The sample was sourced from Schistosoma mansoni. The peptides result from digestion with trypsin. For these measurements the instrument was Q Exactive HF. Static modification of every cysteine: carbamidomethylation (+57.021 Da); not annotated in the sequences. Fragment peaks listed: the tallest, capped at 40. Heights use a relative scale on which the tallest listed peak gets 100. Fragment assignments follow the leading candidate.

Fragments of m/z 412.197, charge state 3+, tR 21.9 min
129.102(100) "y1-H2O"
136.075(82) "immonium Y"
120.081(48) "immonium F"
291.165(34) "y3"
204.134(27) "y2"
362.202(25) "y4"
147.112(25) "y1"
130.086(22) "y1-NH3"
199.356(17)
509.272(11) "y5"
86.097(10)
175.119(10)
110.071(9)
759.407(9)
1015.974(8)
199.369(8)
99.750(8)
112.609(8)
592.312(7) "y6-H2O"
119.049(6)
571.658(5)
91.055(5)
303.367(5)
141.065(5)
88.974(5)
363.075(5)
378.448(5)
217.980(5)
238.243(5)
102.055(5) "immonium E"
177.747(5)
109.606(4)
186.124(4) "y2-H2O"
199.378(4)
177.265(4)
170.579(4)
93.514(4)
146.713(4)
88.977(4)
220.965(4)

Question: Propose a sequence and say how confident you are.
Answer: YKEM[Oxidation]GTFASGK - firm, 99%

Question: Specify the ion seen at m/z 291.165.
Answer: The ion at m/z 291.165 is y3, corresponding to the last 3 residues (SGK), charge 1+.

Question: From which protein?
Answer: Tr-type G domain-containing protein (G4V5Z8), residues 326 to 336.